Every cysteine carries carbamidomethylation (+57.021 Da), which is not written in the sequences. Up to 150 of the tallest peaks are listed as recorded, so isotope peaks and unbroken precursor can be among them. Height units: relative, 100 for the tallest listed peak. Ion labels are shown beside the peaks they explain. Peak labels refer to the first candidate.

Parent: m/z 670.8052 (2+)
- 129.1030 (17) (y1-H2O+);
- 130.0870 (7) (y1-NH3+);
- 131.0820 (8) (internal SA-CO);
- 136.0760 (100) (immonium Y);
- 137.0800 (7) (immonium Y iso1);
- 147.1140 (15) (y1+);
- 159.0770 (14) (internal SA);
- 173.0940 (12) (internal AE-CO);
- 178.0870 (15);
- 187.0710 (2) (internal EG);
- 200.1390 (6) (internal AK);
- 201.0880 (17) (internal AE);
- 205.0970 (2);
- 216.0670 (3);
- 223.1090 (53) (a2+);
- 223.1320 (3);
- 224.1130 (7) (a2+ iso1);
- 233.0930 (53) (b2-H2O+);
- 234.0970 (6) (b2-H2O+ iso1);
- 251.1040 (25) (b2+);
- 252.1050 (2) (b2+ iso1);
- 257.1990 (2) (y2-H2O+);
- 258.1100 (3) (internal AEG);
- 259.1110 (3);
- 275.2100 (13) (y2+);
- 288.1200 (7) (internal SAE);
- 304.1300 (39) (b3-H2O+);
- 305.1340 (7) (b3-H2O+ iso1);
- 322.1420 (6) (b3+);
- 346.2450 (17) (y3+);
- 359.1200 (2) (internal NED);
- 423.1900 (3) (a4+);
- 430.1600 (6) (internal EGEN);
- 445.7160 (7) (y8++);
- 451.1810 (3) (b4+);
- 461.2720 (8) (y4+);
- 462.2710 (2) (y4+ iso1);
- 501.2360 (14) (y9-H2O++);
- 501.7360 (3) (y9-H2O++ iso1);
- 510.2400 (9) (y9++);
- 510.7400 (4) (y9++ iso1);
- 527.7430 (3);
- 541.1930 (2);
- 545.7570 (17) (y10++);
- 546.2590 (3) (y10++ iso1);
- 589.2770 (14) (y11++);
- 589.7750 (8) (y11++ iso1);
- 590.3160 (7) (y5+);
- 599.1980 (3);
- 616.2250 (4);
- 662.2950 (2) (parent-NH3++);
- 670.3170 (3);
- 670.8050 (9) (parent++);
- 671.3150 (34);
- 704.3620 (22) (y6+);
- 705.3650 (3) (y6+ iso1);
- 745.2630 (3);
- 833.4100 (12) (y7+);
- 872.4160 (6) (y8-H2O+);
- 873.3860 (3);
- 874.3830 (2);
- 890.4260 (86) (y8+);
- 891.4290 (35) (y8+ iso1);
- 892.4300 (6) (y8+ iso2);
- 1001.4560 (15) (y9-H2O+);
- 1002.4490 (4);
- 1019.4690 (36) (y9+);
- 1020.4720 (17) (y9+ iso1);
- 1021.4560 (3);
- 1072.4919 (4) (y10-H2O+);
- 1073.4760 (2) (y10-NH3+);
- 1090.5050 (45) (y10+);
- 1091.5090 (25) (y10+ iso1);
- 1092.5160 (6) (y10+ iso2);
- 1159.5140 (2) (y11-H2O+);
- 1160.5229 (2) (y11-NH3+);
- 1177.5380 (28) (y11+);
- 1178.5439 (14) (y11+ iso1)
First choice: YSAEGENEDAKK - 0.99
Modified residues: none | Share of listed intensity explained: 91% | Order not shown by the fragments: none

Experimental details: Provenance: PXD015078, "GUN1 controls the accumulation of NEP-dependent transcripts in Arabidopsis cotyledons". Organism of origin: Arabidopsis thaliana. Proteolysis: trypsin. MS used: Q Exactive.